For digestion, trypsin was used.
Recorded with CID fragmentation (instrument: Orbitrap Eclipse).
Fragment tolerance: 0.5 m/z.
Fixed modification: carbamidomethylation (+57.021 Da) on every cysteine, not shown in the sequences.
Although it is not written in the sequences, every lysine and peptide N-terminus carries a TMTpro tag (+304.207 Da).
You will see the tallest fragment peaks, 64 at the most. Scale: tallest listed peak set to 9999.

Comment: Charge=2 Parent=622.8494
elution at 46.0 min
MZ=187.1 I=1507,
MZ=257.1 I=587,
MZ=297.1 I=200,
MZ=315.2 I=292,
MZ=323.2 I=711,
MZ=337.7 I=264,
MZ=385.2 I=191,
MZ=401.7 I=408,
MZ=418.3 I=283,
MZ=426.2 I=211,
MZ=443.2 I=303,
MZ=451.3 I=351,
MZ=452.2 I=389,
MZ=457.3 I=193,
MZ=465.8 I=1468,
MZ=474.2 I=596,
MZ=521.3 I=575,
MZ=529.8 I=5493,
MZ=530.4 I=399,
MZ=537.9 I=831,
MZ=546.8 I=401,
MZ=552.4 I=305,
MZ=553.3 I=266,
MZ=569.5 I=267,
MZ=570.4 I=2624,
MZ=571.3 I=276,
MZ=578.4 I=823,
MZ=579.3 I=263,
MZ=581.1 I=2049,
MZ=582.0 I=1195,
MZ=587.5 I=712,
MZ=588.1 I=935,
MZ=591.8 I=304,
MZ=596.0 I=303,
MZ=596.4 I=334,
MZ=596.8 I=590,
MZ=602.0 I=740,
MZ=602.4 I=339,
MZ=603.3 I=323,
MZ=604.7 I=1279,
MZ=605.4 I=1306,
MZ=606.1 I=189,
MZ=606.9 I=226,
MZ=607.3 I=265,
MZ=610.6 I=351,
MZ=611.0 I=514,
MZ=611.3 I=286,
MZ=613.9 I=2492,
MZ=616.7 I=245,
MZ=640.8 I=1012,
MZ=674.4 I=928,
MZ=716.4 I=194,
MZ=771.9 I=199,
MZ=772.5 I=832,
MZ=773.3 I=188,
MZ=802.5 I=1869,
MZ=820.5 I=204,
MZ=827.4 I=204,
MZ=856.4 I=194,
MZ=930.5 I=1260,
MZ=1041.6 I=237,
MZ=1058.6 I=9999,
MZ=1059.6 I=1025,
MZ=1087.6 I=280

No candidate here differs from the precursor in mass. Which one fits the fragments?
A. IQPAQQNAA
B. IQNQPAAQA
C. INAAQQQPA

C - INAAQQQPA.

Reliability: very high
Marked peaks: 1058.6 b7, 613.9 parent-H2O²⁺, 802.5 b5, 187.1 y2, 930.5 b6, 1059.6 b7 13C, 674.4 b4, 443.2 y4, 315.2 y3, 418.3 b1, 1041.6 b7-NH3, 426.2 y4-NH3, 827.4 y8, 297.1 y3-H2O